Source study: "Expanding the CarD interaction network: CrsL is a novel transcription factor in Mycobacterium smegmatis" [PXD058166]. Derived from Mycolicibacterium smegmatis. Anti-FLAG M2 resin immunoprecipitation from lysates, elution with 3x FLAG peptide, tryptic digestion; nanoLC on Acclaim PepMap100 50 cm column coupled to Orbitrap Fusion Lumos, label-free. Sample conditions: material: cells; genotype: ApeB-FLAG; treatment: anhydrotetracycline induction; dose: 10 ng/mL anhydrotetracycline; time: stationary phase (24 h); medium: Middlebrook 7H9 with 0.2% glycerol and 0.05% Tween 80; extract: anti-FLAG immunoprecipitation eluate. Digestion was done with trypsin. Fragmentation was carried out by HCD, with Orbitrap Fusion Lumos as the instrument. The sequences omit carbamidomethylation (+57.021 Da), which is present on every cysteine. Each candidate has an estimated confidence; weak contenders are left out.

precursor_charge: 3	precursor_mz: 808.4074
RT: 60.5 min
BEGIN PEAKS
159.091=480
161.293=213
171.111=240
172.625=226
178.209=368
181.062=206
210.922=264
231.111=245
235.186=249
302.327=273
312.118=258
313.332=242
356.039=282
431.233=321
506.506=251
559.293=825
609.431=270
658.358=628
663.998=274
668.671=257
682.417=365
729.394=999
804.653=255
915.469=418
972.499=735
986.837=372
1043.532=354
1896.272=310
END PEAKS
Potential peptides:
1) LRLDIAYDGTDFAGWAVQAGQR - 90%
Explained intensity: 53% | Bond coverage: 8 of 21 | Protein match: tRNA pseudouridine synthase A (truA, I7FGI9) | Residues: 24-45 | Organism: Mycolicibacterium smegmatis | Precursor neutral mass: 2422.200 Da
Labelled peaks: 431.233: y4, 559.293: y5, 658.358: y6, 729.394: y7, 915.469: y8, 972.499: y9, 1043.532: y10, 682.417: b6, 171.111: int. AV, 159.091: immonium W